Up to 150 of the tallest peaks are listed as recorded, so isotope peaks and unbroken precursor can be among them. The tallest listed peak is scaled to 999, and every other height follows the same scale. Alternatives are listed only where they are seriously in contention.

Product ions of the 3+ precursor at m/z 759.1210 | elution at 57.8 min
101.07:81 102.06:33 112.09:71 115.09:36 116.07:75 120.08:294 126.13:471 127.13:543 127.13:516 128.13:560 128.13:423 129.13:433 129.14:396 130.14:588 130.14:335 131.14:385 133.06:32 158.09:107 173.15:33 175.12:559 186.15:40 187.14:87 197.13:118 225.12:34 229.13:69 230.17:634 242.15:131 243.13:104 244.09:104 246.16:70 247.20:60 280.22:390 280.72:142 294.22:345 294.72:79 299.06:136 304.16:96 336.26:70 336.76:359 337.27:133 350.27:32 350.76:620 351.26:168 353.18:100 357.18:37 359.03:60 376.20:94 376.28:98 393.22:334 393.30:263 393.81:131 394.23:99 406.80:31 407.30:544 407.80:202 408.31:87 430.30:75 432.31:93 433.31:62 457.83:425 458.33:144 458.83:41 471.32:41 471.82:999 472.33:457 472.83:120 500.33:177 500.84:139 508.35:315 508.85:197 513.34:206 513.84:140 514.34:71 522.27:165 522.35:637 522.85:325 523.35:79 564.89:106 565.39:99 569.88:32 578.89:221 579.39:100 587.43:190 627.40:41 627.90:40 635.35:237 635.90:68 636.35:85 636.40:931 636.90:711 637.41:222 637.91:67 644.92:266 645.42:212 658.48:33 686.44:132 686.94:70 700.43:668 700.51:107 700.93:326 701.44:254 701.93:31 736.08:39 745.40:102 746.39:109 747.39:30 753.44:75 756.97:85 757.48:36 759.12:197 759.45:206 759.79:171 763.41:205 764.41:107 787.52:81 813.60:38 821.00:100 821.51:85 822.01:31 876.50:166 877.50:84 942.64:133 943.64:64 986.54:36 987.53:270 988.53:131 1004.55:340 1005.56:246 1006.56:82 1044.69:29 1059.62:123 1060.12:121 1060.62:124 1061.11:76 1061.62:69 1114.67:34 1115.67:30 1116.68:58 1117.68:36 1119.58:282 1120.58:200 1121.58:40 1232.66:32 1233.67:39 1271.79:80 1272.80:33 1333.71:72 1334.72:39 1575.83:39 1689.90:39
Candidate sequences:
1) (+229.16)-K(+229.16)LLETIDQLQLEFAR	99%
Modifications: a TMT 6/10/11-plex tag on the N-terminus and a TMT 6/10/11-plex tag on K1
Monoisotopic mass: 2274.3353 Da
Protein match: Alpha-actinin-3 (Actn3, O88990)
Protein positions: 515-529
Neutral mass: 2274.341 Da
Termini: one end was not made by the enzyme
Fragment assignments:
175.12: y1
246.16: y2
393.22: y3
522.27: y4
635.35: y5
763.41: y6
876.50: y7
1004.55: y8
1119.58: y9
1232.66: y10
1333.71: y11
1575.83: y13
587.43: b1
294.22: b1(2+)
700.51: b2
350.76: b2(2+)
813.60: b3
407.30: b3(2+)
942.64: b4
471.82: b4(2+)
522.35: b5(2+)
578.89: b6(2+)
1271.79: b7
636.40: b7(2+)
700.43: b8(2+)
756.97: b9(2+)
821.00: b10(2+)
158.09: y1-17
229.13: y2-17
376.20: y3-17
745.40: y6-18
746.39: y6-17
986.54: y8-18
987.53: y8-17
513.34: b5-18(2+)
569.88: b6-18(2+)
627.40: b7-18(2+)
753.44: parent-17(3+)
759.12: parent(3+)
225.12: int. LE-18
242.15: int. QL
243.13: int. LE
244.09: int. DQ
357.18: int. IDQ
101.07: imm Q
102.06: imm E
112.09: imm R-17
120.08: imm F
230.17: intact tag
126.13: tag reporter
127.13: tag reporter
127.13: tag reporter
128.13: tag reporter
128.13: tag reporter
129.13: tag reporter
129.14: tag reporter
130.14: tag reporter
130.14: tag reporter
131.14: tag reporter
294.72: b1(2+) M+1
351.26: b2(2+) M+1
394.23: y3 M+1
407.80: b3(2+) M+1
408.31: b3(2+) M+2
472.33: b4(2+) M+1
472.83: b4(2+) M+2
513.84: b5-18(2+) M+1
514.34: b5-18(2+) M+2
522.85: b5(2+) M+1
523.35: b5(2+) M+2
579.39: b6(2+) M+1
627.90: b7-18(2+) M+1
636.35: y5 M+1
636.90: b7(2+) M+1
637.41: b7(2+) M+2
637.91: b7(2+) M+3
700.93: b8(2+) M+1
701.44: b8(2+) M+2
701.93: b8(2+) M+3
747.39: y6-17 M+1
757.48: b9(2+) M+1
759.45: parent(3+) M+1
759.79: parent(3+) M+2
764.41: y6 M+1
821.51: b10(2+) M+1
822.01: b10(2+) M+2
877.50: y7 M+1
943.64: b4 M+1
988.53: y8-17 M+1
1005.56: y8 M+1
1006.56: y8 M+2
1120.58: y9 M+1
1233.67: y10 M+1
1272.80: b7 M+1
1334.72: y11 M+1

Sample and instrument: Organism of origin: Mus musculus. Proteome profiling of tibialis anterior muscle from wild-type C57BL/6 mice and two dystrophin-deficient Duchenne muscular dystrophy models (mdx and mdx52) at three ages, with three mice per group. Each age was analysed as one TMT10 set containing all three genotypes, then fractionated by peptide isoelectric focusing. The digest was prepared with trypsin. Note that the data were acquired on Q Exactive with HCD fragmentation.